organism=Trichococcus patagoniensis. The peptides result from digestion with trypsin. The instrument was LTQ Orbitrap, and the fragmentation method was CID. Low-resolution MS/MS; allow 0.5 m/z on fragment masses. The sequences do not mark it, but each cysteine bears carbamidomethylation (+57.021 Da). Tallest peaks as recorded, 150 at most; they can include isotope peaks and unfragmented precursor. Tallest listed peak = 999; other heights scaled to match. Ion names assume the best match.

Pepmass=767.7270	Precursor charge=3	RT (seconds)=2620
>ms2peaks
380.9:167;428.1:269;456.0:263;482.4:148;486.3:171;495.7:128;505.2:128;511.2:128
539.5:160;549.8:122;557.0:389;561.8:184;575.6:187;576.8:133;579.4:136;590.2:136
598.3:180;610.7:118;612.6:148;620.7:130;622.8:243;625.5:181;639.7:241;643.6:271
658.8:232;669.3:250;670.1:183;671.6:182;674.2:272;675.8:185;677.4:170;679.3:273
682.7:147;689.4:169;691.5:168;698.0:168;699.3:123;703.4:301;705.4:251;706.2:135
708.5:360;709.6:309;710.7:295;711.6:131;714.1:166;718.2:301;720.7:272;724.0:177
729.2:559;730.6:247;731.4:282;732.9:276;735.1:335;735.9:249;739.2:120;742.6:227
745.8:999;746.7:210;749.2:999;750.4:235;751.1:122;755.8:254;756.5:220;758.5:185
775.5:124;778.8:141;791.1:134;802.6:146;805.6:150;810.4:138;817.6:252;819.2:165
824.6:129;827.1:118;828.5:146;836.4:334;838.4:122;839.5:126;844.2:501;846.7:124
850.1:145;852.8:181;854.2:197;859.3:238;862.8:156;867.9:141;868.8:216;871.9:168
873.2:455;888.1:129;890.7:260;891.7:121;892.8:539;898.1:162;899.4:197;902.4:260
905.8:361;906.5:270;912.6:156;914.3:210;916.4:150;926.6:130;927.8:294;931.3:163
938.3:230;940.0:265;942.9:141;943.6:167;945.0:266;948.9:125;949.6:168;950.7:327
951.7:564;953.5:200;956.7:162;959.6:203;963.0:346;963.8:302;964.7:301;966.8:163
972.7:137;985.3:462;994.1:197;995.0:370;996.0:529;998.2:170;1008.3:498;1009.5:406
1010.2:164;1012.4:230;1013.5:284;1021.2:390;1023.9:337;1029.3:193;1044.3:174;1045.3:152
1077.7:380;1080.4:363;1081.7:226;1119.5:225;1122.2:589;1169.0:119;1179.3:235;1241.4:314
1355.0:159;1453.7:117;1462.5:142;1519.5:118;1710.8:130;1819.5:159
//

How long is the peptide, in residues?
20 residues long.

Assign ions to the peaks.
ion	m/z
y10	1122.2
b12²⁺	729.2
y18²⁺	996.0
y8	844.2
b18²⁺	1021.2
y19²⁺ or b19²⁺	1077.7
b9	1080.4
y6	674.2
b10	1179.3
y17²⁺	938.3
y10²⁺	561.8
b11²⁺	671.6
b15²⁺	871.9
b10²⁺	590.2

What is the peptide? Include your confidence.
{"FYDIQDGKIVYDGIDIADIK": "99%"}

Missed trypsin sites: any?
The enzyme failed to cut after K8, giving a count of 1.